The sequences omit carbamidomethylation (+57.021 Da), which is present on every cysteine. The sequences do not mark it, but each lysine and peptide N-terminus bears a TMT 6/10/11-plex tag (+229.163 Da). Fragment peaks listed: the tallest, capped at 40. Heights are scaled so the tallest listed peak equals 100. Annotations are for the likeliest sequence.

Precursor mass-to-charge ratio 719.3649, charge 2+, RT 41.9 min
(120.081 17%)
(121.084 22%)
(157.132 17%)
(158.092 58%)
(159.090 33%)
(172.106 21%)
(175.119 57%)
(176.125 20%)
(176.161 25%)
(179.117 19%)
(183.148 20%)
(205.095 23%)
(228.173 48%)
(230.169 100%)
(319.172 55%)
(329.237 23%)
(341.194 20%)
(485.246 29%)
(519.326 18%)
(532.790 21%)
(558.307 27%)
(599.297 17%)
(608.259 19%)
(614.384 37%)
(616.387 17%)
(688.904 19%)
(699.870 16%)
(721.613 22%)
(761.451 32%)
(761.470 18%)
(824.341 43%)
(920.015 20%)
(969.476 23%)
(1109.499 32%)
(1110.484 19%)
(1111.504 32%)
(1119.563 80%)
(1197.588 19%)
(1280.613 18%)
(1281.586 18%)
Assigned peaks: 175.119 y1 | 319.172 y3 | 1109.499 y10 | 329.237 b1 | 614.384 b3 | 761.451 b4 | 1119.563 b8 | 158.092 y1-NH3 | 120.081 Imm-F | 159.090 Imm-W | 230.169 whole tag
Ranked matches:
  VWVFGGEDSGR (confident)
Modified residues: only the fixed ones; Monoisotopic mass: 1436.7251 Da; Precursor error: -6.9 ppm; Intensity explained: 45%; Cleavages seen: 5 of 10; Observed mass: 1436.715 Da; Residues whose order the peaks leave open: W2-V3, G5-D8, S9-G10

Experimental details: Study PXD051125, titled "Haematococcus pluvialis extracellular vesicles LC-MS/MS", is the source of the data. Recorded for this sample: organism: Haematococcus pluvialis; material: extracellular vesicles from culture medium; treatment: high light (350 µmol/m2/s) and sodium acetate (45 mM) stress; extract: exosome protein extraction kit, tryptic peptides; method: TMT labelling, HPLC fractionation, LC-MS/MS. Digest: trypsin.